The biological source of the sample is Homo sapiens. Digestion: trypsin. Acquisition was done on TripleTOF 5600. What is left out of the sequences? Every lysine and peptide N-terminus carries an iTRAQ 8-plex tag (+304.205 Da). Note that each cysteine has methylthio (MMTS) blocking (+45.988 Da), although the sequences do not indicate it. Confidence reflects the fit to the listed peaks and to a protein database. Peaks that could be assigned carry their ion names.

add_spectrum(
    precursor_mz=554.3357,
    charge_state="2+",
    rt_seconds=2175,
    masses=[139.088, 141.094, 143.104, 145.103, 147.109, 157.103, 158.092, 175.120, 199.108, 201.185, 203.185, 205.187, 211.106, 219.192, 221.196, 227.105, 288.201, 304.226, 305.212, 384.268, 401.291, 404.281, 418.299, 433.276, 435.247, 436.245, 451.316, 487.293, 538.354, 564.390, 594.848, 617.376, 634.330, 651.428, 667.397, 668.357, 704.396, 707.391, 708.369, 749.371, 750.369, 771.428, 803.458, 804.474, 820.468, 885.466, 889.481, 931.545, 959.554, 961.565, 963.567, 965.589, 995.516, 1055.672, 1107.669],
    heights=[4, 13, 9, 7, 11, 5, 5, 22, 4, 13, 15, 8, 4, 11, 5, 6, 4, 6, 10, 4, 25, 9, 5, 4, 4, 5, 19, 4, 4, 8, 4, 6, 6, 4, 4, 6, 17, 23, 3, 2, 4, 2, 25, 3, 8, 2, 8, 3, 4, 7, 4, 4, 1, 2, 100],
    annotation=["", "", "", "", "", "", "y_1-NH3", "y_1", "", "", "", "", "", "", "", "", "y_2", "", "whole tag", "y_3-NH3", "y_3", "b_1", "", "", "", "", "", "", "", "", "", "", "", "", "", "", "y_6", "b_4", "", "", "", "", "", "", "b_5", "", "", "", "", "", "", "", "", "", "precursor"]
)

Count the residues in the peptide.
The peptide is 7 residues long.

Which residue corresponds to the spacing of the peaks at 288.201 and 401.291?
Subtraction gives 113.090, which matches the residue mass of leucine or isoleucine (L/I) (113.084).

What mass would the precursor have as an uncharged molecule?
Neutral mass = 2 × (m/z − 1.00728) = 1106.657 Da.

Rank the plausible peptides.
VSTDLLR
Confidence in the match: 90%

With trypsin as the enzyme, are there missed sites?
Count: 0.

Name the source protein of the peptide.
Serine/threonine-protein phosphatase PGAM5, mitochondrial (PGAM5, Q96HS1), residues 170 to 176.

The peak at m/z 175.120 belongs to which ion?
The peak at m/z 175.120 is assigned to y_1, which represents the last residue (R), charge 1+.

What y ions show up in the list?
y1, y2, y3 and y6.